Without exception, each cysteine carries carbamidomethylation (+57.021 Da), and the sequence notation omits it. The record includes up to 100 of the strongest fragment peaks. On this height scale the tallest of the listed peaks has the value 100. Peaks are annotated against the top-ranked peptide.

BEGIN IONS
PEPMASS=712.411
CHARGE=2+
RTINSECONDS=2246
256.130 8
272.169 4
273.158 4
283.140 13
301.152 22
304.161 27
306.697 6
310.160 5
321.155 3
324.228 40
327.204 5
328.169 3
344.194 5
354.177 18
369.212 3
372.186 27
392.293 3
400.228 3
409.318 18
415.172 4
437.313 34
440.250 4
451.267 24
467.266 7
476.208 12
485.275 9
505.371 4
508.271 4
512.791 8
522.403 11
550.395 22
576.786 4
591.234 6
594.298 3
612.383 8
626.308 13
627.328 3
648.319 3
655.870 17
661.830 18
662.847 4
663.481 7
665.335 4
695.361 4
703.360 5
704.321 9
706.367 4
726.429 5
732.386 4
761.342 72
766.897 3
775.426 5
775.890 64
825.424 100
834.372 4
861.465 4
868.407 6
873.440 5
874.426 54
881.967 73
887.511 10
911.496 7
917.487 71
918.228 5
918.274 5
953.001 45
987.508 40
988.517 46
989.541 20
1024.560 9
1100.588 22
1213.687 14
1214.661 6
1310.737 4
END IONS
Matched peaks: 304.161: y2 +ER, 476.208: y4 +GD, 591.234: y5 +N[Deamidated], 704.321: y6 +L, 761.342: y7 +G, 874.426: y8 +L, 987.508: y9 +L, 1100.588: y10 +L, 1213.687: y11 +L, 1310.737: y12 +P, 655.870: y12(2+), 324.228: b3 +LPL, 437.313: b4 +L, 550.395: b5 +L, 663.481: b6 +L, 409.318: a4, 522.403: a5, 988.517: y9 M+1
Proposed sequence: LPLLLLGLN[Deamidated]GDER
Chance of being right: 0.99
Chemical formula: C64H110N16O20; Monoisotopic mass: 1422.8082 Da; Intensity explained: 39%; Backbone bonds with an ion: 10 of 12; From protein: TIGR02270 family protein (MXAN_7137, Q1CWH3); Residues: 238-250; Taxon: Myxococcus xanthus

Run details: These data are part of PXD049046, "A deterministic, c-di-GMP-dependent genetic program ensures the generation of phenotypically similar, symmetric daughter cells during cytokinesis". Material from Myxococcus xanthus was analysed. The sample: material: cells; treatment: biotin 100 µM and cephalexin 35 µg/ml; time: 4 h; medium: 1% CTT liquid medium; extract: streptavidin enrichment of biotinylated proteins, on-bead tryptic digest. The proteins had been digested by trypsin. The measurements used Orbitrap Exploris 480 as the mass spectrometer and HCD for fragmentation.